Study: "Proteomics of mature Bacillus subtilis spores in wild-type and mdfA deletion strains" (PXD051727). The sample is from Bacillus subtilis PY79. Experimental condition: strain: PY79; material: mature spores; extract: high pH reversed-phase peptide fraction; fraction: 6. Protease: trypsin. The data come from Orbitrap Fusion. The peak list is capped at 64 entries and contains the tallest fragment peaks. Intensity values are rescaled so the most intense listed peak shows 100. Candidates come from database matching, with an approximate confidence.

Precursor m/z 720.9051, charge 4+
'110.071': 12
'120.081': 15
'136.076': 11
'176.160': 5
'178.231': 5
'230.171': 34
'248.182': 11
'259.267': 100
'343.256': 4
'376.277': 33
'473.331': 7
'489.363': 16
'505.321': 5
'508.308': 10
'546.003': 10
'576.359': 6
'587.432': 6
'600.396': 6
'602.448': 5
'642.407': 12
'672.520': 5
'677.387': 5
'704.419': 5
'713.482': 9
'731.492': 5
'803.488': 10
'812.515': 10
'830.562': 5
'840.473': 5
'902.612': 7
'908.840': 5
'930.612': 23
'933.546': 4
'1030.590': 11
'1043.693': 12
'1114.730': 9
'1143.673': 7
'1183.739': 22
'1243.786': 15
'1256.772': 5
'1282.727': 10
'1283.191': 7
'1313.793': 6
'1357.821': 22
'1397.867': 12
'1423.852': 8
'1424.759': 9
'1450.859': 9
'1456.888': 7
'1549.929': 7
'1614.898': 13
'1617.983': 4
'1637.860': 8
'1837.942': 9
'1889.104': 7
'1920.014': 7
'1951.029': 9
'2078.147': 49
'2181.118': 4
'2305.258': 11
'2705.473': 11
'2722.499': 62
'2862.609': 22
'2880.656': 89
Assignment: [TMT6plex]-K[TMT6plex]LTELAENVLQGWDVQAEK[TMT6plex] plus a sodium ion in place of a proton (+21.982 Da), site not determined, probability 90%
Species: Bacillus subtilis
Measured neutral mass: 2879.591 Da
Peak assignments:
230.171: intact tag
376.277: y1
505.321: y2
576.359: y3
587.432: b1
672.520: a2
704.419: y4
803.488: y5
902.612: a4
930.612: b4
1043.693: b5
1114.730: b6
1243.786: b7
1357.821: b8
1424.759: y10
1456.888: b9
1637.860: y12
1837.942: y14
1951.029: y15
2078.147: b14
2181.118: y17
2305.258: b16